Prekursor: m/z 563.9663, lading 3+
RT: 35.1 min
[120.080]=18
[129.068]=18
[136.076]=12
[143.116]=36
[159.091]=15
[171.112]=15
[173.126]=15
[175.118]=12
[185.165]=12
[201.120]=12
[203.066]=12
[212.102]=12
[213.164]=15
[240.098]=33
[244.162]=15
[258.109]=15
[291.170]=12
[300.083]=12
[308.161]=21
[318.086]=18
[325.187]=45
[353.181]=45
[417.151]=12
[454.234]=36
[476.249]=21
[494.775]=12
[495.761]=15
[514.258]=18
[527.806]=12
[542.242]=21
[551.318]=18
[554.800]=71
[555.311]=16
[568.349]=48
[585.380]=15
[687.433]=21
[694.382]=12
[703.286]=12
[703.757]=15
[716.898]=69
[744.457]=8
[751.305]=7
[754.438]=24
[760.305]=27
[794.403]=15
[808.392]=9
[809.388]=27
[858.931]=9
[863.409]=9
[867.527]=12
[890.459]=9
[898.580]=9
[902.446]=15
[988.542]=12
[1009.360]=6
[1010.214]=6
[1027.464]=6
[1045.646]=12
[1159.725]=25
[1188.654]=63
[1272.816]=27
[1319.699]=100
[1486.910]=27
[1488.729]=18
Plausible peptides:
* EQIMSIWDKAEVIK 90%
Mods: none | Molecular formula: C76H124N18O23S | Calculated monoisotopic mass: 1688.8807 Da | Precursor mass error: -2.2 ppm | Explained intensity: 30% | Bond coverage: 6 of 13 | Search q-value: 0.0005 | Protein's organism: Actinidia chinensis | Precursor neutral mass: 1688.877 Da | Order not fixed by the main ion series: E1-Q2, W7-D8, K9-K14
Labelled peaks: immonium W at 159.091, b2-H2O at 240.098, b2 at 258.109, b3-H2O at 353.181, y8++ at 494.775, y9++ at 551.318, y6 at 687.433, y12++ at 716.898, y8 at 988.542, y10 at 1188.654, y11 at 1319.699

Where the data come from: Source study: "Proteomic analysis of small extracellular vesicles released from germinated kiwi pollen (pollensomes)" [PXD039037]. The sample derives from Actinidia chinensis. EVs pelleted by ultracentrifugation (100000 g) from germination medium, lysed in RIPA, S-trap trypsin digestion, RP-HPLC (C18 microflow) on TripleTOF 6600+, data-dependent acquisition (Top 30). Recorded for this sample: material: extracellular vesicles from pollen; treatment: germinated pollen; medium: germination medium (10% sucrose, boric acid, calcium nitrate). Protein digestion was performed with trypsin. Measurements were performed with TripleTOF 6600 as the instrument.